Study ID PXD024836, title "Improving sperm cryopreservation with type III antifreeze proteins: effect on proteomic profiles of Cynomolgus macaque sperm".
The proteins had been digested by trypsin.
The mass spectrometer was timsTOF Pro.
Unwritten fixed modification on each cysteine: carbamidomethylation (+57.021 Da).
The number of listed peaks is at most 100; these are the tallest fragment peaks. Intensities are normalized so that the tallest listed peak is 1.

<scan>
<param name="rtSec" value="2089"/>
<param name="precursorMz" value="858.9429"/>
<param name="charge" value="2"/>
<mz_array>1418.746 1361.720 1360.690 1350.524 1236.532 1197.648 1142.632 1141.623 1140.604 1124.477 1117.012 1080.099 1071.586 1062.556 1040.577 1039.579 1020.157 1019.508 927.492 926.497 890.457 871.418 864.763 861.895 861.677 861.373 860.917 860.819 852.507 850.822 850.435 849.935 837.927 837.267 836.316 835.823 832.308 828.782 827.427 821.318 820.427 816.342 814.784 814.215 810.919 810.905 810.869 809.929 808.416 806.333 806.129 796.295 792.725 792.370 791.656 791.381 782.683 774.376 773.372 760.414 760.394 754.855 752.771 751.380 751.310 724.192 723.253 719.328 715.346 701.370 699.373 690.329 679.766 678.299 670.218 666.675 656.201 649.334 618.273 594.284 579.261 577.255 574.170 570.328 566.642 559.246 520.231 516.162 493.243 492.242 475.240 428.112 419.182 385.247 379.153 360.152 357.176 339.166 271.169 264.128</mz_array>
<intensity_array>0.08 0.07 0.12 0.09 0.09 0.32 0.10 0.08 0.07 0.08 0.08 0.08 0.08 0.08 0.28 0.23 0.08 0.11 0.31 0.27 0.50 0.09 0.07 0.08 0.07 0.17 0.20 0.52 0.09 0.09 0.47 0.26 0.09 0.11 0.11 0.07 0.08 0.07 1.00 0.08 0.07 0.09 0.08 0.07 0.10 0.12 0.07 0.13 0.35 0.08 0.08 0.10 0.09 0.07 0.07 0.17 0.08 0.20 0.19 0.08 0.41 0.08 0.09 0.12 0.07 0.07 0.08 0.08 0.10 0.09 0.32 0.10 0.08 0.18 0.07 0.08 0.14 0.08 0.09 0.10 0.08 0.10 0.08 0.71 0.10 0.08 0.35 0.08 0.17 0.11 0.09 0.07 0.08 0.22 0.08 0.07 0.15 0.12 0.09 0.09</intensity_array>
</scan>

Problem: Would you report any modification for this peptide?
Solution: No modification to report.

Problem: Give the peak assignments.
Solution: {"385.247": "y(3)", "570.328": "y(6)", "699.373": "y(7)", "827.427": "y(8)", "926.497": "y(9)", "1039.579": "y(10)", "1197.648": "y(12)", "1360.690": "y(13)", "808.416": "y(16) 2+", "357.176": "b(4)", "520.231": "b(5)", "577.255": "b(6)", "678.299": "b(7)", "791.381": "b(8)", "890.457": "b(9)", "271.169": "y(2)-NH3", "751.380": "y(15)-NH3 2+", "339.166": "b(4)-H2O", "559.246": "b(6)-H2O", "773.372": "b(8)-H2O", "492.242": "a(5)", "849.935": "parent-H2O 2+", "850.435": "parent-NH3 2+", "774.376": "b(8)-H2O M+1", "927.492": "y(9) M+1", "1040.577": "y(10) M+1"}

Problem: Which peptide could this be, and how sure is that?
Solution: TPTGYGTLVQEGGAPIR
Estimated confidence: almost certain

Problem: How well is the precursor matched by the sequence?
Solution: We calculate m/z 858.9494, so the error is -7.6 ppm.

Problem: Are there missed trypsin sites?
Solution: None.

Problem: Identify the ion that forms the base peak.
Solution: m/z 827.427 corresponds to y(8), i.e. the last 8 residues (QEGGAPIR), charge 1+.